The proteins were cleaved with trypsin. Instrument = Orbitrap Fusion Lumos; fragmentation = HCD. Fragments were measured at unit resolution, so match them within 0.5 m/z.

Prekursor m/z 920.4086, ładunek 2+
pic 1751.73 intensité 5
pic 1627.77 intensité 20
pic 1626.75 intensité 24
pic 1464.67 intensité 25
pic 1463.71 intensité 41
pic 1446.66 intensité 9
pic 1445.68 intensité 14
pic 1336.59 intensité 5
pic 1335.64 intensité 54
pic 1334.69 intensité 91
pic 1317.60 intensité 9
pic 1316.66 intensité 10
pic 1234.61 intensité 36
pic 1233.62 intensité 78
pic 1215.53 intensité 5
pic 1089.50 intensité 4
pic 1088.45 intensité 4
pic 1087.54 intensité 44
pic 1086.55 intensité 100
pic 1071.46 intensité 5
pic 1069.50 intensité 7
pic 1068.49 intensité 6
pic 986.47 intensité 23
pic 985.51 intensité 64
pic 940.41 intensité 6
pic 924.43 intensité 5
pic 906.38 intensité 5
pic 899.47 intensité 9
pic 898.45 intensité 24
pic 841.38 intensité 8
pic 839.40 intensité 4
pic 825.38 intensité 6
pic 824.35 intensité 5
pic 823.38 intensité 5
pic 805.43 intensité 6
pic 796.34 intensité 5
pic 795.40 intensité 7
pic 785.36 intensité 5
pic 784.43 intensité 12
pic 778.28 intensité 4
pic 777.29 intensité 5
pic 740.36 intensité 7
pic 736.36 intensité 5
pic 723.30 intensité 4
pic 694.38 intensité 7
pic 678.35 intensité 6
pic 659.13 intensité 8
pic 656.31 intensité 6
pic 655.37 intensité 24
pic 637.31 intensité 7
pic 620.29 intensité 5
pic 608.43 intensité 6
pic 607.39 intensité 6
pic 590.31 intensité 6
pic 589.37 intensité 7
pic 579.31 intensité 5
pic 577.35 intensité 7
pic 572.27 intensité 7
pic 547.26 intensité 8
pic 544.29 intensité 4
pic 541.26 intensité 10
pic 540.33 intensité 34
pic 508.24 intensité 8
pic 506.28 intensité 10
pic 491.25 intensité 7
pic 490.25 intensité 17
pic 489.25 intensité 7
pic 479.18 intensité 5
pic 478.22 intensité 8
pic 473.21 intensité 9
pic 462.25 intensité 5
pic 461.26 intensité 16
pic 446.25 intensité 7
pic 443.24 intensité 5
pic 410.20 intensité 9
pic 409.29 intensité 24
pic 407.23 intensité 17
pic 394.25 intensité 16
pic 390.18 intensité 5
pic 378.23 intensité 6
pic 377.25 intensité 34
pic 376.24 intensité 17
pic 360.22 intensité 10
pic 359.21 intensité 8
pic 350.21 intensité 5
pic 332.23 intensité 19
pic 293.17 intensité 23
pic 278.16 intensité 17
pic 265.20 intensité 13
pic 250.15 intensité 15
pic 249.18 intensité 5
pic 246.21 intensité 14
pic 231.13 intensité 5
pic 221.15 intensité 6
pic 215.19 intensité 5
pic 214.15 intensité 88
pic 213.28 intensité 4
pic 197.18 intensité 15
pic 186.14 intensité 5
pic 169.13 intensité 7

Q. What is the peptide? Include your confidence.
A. VNYETFTSNEDMYVK
Match confidence: 99%
Runners-up: none in contention

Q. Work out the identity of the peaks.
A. y2+ at 246.21, y3+ at 409.29, y4+ at 540.33, y5+ at 655.37, y6+ at 784.43, y7+ at 898.45, y8+ at 985.51, y9+ at 1086.55, y10+ at 1233.62, y11+ at 1334.69, y12+ at 1463.71, y13+ at 1626.75, b2+ at 214.15, b3+ at 377.25, b4+ at 506.28, b5+ at 607.39, y5-H2O+ at 637.31, y9-H2O+ at 1068.49, y9-NH3+ at 1069.50, y10-H2O+ at 1215.53, y11-H2O+ at 1316.66, y12-H2O+ at 1445.68, b2-NH3+ at 197.18, b3-H2O+ at 359.21, b3-NH3+ at 360.22, b4-NH3+ at 489.25, b5-H2O+ at 589.37, b6-H2O+ at 736.36, b8-H2O+ at 924.43, a2+ at 186.14, a4+ at 478.22, a5+ at 579.31, b3+ iso1 at 378.23, y3+ iso1 at 410.20, y4+ iso1 at 541.26, y5+ iso1 at 656.31, y6+ iso1 at 785.36, y7+ iso1 at 899.47, y8+ iso1 at 986.47, y9+ iso1 at 1087.54, y10+ iso1 at 1234.61, y11+ iso1 at 1335.64, y12+ iso1 at 1464.67, y13+ iso1 at 1627.77

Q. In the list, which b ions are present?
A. b2, b3, b4 and b5.